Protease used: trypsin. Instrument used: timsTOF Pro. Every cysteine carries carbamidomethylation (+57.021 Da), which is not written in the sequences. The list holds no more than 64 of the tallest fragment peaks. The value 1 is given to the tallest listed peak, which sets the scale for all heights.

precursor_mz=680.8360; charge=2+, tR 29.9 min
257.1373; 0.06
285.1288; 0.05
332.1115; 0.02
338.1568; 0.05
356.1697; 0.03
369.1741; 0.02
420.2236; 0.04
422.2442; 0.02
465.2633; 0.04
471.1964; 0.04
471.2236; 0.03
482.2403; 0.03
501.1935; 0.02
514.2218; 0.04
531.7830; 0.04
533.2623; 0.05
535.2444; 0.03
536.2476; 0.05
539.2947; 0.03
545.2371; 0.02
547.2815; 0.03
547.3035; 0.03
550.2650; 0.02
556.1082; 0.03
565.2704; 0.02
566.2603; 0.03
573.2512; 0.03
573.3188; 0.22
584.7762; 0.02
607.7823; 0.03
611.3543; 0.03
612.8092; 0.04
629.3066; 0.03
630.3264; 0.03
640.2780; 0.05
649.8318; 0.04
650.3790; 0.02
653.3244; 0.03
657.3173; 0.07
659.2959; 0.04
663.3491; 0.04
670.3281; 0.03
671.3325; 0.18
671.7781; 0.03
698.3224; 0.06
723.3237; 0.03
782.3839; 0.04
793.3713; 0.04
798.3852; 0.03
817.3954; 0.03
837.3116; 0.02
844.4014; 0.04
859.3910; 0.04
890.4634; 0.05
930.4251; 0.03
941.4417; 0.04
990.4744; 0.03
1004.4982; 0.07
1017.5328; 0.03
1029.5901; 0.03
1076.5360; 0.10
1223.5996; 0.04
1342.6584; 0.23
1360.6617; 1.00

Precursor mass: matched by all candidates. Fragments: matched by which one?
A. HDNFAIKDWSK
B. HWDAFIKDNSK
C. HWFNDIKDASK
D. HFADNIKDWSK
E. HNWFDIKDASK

Answer D: HFADNIKDWSK. Tally of matched b and y ions: 8 for A, 2 for B, 3 for C, 12 for D and 2 for E.

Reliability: confident, 99%
Fragment assignments:
- a2+, 257.14
- b3-H2O+, 338.16
- b3+, 356.17
- y3+, 420.22
- b4+, 471.20
- b8++, 471.22
- y4+, 535.24
- b10++, 607.78
- y5+, 663.35
- a6+, 670.33
- b6+, 698.32
- y7+, 890.46
- b8+, 941.44
- y9+, 1076.54
- y10+, 1223.60
- parent+, 1360.66